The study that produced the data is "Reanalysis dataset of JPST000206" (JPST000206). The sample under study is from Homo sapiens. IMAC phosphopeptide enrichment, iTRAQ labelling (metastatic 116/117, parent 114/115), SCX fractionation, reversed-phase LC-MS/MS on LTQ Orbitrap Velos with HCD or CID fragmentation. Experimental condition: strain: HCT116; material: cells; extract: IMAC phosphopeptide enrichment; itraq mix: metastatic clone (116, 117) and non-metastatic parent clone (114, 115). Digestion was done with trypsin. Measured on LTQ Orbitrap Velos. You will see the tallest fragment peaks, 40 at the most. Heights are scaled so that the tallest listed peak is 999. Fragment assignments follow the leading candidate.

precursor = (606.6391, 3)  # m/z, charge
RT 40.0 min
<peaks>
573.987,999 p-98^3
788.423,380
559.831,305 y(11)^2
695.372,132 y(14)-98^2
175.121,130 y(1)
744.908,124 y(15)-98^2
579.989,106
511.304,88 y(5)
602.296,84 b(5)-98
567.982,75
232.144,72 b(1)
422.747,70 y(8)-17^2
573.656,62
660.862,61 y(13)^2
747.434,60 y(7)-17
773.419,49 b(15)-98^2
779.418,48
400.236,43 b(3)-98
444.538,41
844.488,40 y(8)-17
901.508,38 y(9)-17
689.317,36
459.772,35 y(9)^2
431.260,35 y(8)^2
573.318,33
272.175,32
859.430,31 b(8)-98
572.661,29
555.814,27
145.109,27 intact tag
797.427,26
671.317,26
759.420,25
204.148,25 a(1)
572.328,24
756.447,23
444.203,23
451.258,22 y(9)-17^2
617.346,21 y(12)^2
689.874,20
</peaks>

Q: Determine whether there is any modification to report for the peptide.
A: Yes: an iTRAQ 4-plex tag on the N-terminus and phosphorylation on S3.

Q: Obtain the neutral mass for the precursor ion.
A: 1816.895 Da, where the mass equals 3 times (m/z − 1.00728).

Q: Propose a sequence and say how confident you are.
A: (itraq4)-SVS(ph)SDSLGPPRPAPAR
How sure: 0.95

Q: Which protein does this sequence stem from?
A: Calmodulin-regulated spectrin-associated protein 3 (CAMSAP3, Q9P1Y5), residues 429 to 444.